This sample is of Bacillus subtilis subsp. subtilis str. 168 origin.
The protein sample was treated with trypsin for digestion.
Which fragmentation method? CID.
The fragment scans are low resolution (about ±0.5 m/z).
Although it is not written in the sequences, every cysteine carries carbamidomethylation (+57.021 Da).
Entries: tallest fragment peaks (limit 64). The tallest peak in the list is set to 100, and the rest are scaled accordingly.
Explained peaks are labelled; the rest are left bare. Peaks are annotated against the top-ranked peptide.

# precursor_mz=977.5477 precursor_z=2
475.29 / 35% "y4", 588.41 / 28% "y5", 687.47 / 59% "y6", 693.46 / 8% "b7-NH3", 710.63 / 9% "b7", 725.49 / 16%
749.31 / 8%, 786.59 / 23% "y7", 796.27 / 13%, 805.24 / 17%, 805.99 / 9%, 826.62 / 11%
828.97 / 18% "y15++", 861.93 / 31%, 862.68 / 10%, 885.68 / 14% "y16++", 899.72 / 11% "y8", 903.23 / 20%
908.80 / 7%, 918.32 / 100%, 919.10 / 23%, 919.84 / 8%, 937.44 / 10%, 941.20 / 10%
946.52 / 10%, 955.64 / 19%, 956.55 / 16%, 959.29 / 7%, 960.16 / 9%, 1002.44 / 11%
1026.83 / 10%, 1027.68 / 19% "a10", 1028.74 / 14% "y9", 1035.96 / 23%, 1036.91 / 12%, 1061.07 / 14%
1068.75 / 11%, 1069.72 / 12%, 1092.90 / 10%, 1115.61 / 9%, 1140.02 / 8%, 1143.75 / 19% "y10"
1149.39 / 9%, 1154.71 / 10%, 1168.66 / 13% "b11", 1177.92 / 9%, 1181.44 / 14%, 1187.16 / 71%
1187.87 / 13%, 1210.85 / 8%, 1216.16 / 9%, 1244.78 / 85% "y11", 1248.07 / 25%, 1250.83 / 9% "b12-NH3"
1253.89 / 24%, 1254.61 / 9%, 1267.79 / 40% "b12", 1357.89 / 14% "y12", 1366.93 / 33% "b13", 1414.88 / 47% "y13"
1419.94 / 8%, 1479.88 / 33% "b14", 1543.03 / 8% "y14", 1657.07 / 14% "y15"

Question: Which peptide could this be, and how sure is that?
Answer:
- ALINQGITDELVVIDVNK | secure, 99%

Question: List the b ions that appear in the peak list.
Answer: b7, b11, b12, b13 and b14.

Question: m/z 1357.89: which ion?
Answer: You are looking at y12 at m/z 1357.89, which corresponds to the last 12 residues (ITDELVVIDVNK), charge 1+.

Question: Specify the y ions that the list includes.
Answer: y4, y5, y6, y7, y8, y9, y10, y11, y12, y13, y14, y15 and y16.